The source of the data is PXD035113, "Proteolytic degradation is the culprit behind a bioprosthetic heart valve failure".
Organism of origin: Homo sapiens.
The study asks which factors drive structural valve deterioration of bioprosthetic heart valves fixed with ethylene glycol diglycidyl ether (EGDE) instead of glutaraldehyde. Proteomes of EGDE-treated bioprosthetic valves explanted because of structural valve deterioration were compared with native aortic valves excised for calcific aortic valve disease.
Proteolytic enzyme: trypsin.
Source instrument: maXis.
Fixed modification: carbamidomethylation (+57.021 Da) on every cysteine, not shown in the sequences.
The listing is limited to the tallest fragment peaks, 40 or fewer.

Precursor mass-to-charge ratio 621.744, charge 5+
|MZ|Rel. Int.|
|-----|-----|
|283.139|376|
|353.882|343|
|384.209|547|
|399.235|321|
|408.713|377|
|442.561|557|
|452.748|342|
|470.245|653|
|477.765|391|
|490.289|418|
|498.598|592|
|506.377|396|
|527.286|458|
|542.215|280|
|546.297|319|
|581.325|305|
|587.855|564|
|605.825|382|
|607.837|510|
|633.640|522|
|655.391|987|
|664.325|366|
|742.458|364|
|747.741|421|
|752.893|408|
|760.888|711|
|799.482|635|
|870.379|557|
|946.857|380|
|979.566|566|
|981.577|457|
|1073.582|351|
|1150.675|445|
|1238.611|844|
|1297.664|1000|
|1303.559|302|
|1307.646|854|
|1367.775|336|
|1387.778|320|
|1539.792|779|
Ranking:
* RELQKPDSFHSLTPTFAAVLVHIDNLR (0.90)
Modifications: none; Calculated monoisotopic mass: 3103.6567 Da; Intensity explained: 35%; Protein match: GDH/6PGL endoplasmic bifunctional protein (H6PD, O95479); Measured neutral mass: 3103.684 Da; Order taken from the database: R1-L3, P6-H10, L12-T13, F16-V19, L20-V21, H22-R27
Fragment annotation:
mz,ion
384.209,y6 2+
399.235,b3
442.561,b11 3+
490.289,y8 2+
527.286,b4
546.297,b14 3+
655.391,b5
979.566,y8
1238.611,b10
1307.646,b11-H2O
1367.775,y12
1539.792,b13